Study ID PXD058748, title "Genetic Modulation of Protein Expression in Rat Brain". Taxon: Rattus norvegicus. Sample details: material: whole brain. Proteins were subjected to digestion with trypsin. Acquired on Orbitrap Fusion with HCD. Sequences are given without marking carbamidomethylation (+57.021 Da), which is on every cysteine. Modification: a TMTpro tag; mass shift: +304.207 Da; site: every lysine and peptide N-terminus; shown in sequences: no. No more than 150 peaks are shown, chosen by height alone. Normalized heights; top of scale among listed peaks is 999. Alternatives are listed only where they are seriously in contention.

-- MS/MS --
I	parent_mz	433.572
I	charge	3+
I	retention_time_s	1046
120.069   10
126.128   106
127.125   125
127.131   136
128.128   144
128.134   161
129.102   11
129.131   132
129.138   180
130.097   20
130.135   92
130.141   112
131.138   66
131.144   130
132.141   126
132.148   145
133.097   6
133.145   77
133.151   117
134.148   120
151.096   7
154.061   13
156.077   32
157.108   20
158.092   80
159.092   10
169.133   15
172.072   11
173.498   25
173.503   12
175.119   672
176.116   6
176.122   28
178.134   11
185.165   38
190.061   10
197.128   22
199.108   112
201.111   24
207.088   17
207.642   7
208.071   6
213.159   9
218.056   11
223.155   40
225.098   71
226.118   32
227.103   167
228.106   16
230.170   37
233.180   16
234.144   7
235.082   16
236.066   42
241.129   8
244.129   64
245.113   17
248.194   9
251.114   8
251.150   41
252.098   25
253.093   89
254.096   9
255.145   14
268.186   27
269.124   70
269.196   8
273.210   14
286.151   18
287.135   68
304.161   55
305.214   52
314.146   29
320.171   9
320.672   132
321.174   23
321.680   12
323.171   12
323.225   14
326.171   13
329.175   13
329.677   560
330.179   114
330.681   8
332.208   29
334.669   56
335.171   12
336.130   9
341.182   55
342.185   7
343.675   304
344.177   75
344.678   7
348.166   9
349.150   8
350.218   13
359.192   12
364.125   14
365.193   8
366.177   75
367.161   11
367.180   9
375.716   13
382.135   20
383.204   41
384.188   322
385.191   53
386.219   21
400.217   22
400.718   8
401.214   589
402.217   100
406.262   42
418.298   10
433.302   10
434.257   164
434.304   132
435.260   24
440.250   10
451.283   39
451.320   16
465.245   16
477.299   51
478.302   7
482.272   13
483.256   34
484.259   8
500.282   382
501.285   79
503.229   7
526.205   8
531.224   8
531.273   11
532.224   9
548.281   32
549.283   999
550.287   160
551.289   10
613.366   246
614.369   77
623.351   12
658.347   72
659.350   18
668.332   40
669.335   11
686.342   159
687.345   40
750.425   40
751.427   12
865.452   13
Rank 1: EDHLVPER, near certain
Modifications: only the fixed ones | Formula: C50[13C]7H92N14[15N]2O18 | Share of listed intensity explained: 77% | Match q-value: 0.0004 | Source protein: Inter-alpha-trypsin inhibitor heavy chain H3 (Itih3, Q63416) | Location: 378-385 | Residues the ladder does not order: none
Ions assigned: 126.13 is reporter | 127.13 is reporter | 127.13 is reporter | 128.13 is reporter | 128.13 is reporter | 129.13 is reporter | 129.14 is reporter | 130.14 is reporter | 130.14 is reporter | 131.14 is reporter | 131.14 is reporter | 132.14 is reporter | 132.15 is reporter | 133.15 is reporter | 133.15 is reporter | 134.15 is reporter | 157.11 is y1-18 | 158.09 is y1-17 | 169.13 is VP-28 internal | 175.12 is y1 | 176.12 is y1 M+1 | 185.17 is LV-28 internal | 197.13 is VP internal | 199.11 is PE-28 internal | 201.11 is y3^2 | 213.16 is LV internal | 223.16 is HL-28 internal | 225.10 is DH-28 internal | 227.10 is PE internal | 228.11 is PE internal M+1 | 251.15 is HL internal | 253.09 is DH internal | 254.10 is DH internal M+1 | 286.15 is y2-18 | 287.14 is y2-17 | 304.16 is y2 | 305.21 is tag ion | 326.17 is VPE internal | 334.67 is b3-18^2 | 335.17 is b3-18^2 M+1 | 343.68 is b3^2 | 344.18 is b3^2 M+1 | 344.68 is b3^2 M+2 | 350.22 is HLV internal | 366.18 is DHL internal | 367.18 is DHL internal M+1 | 375.72 is y6^2 | 383.20 is y3-18 | 384.19 is y3-17 | 385.19 is y3-17 M+1 | 400.22 is b4^2 | 400.72 is b4^2 M+1 | 401.21 is y3 | 402.22 is y3 M+1 | 406.26 is a1 | 465.25 is DHLV internal | 482.27 is y4-18 | 483.26 is y4-17 | 484.26 is y4-17 M+1 | 500.28 is y4 | 501.29 is y4 M+1 | 531.27 is b2-18 | 549.28 is b2 | 550.29 is b2 M+1 | 551.29 is b2 M+2 | 613.37 is y5 | 614.37 is y5 M+1 | 658.35 is a3 | 659.35 is a3 M+1 | 668.33 is b3-18 | 669.34 is b3-18 M+1 | 686.34 is b3 | 687.35 is b3 M+1 | 750.43 is y6 | 751.43 is y6 M+1 | 865.45 is y7